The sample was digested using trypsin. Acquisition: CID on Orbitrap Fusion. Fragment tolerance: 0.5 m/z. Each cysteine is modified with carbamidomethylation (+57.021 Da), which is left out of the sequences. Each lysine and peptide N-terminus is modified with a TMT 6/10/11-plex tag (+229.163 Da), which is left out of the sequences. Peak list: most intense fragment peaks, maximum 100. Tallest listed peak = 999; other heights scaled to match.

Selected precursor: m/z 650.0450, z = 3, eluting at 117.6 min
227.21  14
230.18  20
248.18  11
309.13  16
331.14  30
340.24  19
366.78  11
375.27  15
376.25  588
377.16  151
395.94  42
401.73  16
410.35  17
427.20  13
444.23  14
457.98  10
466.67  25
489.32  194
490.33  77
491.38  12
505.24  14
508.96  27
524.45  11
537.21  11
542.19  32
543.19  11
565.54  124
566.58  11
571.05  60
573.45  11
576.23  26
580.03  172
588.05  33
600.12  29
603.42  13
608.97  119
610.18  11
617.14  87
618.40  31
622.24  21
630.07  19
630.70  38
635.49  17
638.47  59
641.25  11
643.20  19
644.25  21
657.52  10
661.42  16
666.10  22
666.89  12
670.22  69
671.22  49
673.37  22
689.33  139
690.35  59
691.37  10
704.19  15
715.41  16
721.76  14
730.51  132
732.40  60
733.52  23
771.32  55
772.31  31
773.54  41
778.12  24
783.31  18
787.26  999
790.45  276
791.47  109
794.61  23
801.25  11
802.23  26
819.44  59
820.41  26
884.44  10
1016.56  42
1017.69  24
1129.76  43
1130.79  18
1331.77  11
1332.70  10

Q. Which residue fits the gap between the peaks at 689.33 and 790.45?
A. Gap of 101.12 observed, consistent with residue mass 101.05 for threonine (T).

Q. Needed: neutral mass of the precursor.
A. From (m/z − 1.00728) × 3 we get 1947.113 Da.

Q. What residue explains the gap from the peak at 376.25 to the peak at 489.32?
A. The gap comes to 113.07. The residue that fits is leucine or isoleucine (L/I), residue mass 113.08.

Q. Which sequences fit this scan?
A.
1) FQAITPELSDQIK (confidence 0.99)

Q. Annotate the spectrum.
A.
- 787.26: b12++
- 376.25: y1
- 790.45: b5
- 489.32: y2
- 580.03: y8++
- 689.33: b4
- 730.51: b11++
- 565.54: b8++
- 608.97: b9++
- 791.47: b5 13C
- 490.33: y2 13C
- 732.40: y4
- 690.35: b4 13C
- 819.44: y5
- 1129.76: b8
- 1016.56: b7
- 508.96: b7++
- 576.23: b3
- 820.41: y5 13C
- 466.67: y6++
- 1017.69: b7 13C
- 733.52: y4 13C
- 1130.79: b8 13C

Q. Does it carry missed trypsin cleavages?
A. Zero missed sites.

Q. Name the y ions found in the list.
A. y1, y2, y4, y5, y6 and y8.